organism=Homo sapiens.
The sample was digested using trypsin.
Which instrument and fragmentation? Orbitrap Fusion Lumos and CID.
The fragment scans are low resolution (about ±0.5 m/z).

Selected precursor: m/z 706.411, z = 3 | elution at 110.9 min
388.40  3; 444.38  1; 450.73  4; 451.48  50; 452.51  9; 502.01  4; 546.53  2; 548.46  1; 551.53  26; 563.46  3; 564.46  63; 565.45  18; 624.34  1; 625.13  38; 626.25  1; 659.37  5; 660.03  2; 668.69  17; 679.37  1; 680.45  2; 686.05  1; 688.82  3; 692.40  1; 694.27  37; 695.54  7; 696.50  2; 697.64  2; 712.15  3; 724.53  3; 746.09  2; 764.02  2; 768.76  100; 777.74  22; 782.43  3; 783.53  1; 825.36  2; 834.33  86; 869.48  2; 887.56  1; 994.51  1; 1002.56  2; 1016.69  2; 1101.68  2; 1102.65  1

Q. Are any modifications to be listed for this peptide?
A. Yes: a TMTpro tag on the N-terminus and a TMTpro tag on K14.

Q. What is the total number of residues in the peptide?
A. 14 residues long.

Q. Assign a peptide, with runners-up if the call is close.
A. (tmtpro)-STAPLLDVFSSMLK(tmtpro), 99%

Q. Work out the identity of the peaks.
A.
- 451.48: y1
- 452.51: y1 isotope
- 502.01: b7++
- 551.53: b8++
- 564.46: y2 or b3
- 625.13: b9++
- 659.37: b10-H2O++
- 668.69: b10++
- 695.54: y3
- 696.50: y3 isotope
- 712.15: b11++
- 768.76: b12-H2O++ or y11-H2O++
- 777.74: y11++ or b12++
- 782.43: y4
- 783.53: y4 isotope
- 834.33: b13++
- 869.48: y5

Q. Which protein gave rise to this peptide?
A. Death-inducer obliterator 1 (DIDO1, Q9BTC0), residues 825 to 838.

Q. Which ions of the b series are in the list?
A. b7, b8, b9, b10, b11 and b13.

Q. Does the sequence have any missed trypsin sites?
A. Missed cleavages: none.

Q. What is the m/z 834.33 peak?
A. That peak, m/z 834.33, is b13++: the first 13 residues (STAPLLDVFSSML), charge 2+.